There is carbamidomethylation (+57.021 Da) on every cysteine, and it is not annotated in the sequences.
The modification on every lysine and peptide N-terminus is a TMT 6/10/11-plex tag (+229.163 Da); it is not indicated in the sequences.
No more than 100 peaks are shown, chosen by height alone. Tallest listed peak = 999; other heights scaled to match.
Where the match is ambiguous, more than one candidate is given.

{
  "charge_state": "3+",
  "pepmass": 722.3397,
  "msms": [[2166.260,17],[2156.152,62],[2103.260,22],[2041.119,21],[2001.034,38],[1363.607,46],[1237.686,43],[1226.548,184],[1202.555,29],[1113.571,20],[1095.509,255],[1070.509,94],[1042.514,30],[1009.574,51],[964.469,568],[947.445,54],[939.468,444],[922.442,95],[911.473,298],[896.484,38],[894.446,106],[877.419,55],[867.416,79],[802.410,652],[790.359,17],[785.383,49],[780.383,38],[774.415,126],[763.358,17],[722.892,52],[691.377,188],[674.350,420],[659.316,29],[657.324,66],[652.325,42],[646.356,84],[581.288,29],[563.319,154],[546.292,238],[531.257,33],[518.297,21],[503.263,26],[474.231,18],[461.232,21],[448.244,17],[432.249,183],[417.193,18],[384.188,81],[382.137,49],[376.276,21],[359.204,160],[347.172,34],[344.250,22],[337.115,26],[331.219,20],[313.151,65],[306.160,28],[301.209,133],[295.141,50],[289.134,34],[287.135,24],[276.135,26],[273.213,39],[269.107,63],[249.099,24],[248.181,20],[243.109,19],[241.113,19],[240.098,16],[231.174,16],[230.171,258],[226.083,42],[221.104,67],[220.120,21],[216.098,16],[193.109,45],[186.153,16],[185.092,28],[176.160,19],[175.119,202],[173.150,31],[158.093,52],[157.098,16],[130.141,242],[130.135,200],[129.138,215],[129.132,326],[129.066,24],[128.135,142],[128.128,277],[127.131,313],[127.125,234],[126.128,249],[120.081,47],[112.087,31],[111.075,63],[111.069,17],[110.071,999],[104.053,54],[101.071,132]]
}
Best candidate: AMNQQHMMPSQAFQMR
Probability: 99%
Alternative assignments: -
PTMs: only the fixed ones; Chemical formula: C87[13C]4H146N27[15N]O25S4; Monoisotopic mass: 2164.0001 Da; Error: -1.3 ppm; Share of listed intensity explained: 85%; Source protein: Forkhead box protein J3 (FOXJ3, Q9UPW0); Species: Homo sapiens
Marked peaks: 175.119 is y1 | 306.160 is y2 | 581.288 is y4 | 652.325 is y5 | 780.383 is y6 | 867.416 is y7 | 964.469 is y8 | 1095.509 is y9 | 1226.548 is y10 | 1363.607 is y11 | 301.209 is b1 | 432.249 is b2 | 546.292 is b3 | 674.350 is b4 | 802.410 is b5 | 939.468 is b6 | 1070.509 is b7 | 158.093 is y1-NH3 | 289.134 is y2-NH3 | 417.193 is y3-NH3 | 763.358 is y6-NH3 | 947.445 is y8-NH3 | 657.324 is b4-NH3 | 785.383 is b5-NH3 | 922.442 is b6-NH3 | 461.232 is b6-H2O++ | 273.213 is a1 | 518.297 is a3 | 646.356 is a4 | 774.415 is a5 | 911.473 is a6 | 1042.514 is a7 | 157.098 is internal PS-CO | 185.092 is internal PS | 216.098 is internal SQ | 241.113 is internal HM-CO | 243.109 is internal NQ | 269.107 is internal HM | 276.135 is internal FQ | 287.135 is internal SQA | 295.141 is internal PSQ-H2O | 313.151 is internal PSQ | 347.172 is internal QAF | 384.188 is internal PSQA | 531.257 is internal PSQAF | 659.316 is internal PSQAFQ | 101.071 is immonium Q | 104.053 is immonium M | 110.071 is immonium H | 112.087 is immonium R-NH3 | 120.081 is immonium F | 230.171 is whole tag | 126.128 is reporter | 127.125 is reporter | 127.131 is reporter | 128.128 is reporter | 128.135 is reporter | 129.132 is reporter | 129.138 is reporter | 130.135 is reporter | 130.141 is reporter | 111.075 is immonium H iso1 | 231.174 is whole tag iso1

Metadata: Sample: Homo sapiens. Proteins were subjected to digestion with trypsin. The mass spectrometer used for acquisition was Q Exactive HF-X. The software merged each recognised isotope cluster into one peak at charge 1.